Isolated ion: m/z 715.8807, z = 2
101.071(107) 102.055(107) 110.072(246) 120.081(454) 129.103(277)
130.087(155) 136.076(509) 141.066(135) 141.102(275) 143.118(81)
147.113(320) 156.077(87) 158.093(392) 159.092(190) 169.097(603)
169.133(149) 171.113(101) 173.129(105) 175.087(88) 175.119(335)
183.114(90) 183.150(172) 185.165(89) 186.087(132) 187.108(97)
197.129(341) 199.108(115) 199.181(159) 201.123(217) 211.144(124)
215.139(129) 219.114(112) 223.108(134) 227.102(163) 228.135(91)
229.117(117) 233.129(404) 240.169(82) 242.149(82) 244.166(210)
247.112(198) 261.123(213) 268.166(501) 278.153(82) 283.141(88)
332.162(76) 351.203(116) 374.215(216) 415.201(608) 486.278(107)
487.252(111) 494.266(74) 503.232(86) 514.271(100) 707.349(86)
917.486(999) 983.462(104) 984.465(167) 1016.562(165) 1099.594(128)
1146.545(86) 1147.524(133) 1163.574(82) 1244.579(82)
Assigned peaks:
mz,ion
101.071,Q immonium
120.081,F immonium
141.102,a2
143.118,int(AV-CO)
158.093,y1-NH3
169.097,b2
169.133,int(VP-CO)
171.113,int(AV)
175.119,y1
183.150,int(PL-CO)
197.129,int(VP)
211.144,int(PL)
219.114,int(FA)
240.169,a3
247.112,int(VM[+15.9949])
268.166,b3
351.203,b4-CH4SO
374.215,y3
415.201,b4
486.278,a5
514.271,b5
707.349,y6
917.486,y8
1016.562,y9
1099.594,y10-CH4SO
Best candidate: PAVM[+15.9949]VPLFADQAR
Assignment confidence: 0.99
Runners-up: nothing close
Elemental formula: C64H103N17O18S
Calculated mass: 1429.7388 Da
Precursor mass error: +5.6 ppm
Explained intensity: 53%
Bond coverage: 7 of 12
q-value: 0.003
Organism: Caenorhabditis elegans
Precursor neutral mass: 1429.747 Da

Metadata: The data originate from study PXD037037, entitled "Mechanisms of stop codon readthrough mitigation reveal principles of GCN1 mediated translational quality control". Species in the dataset: Caenorhabditis elegans and Homo sapiens. The enzyme used for digestion was trypsin. Instrument: Q Exactive HF, HCD.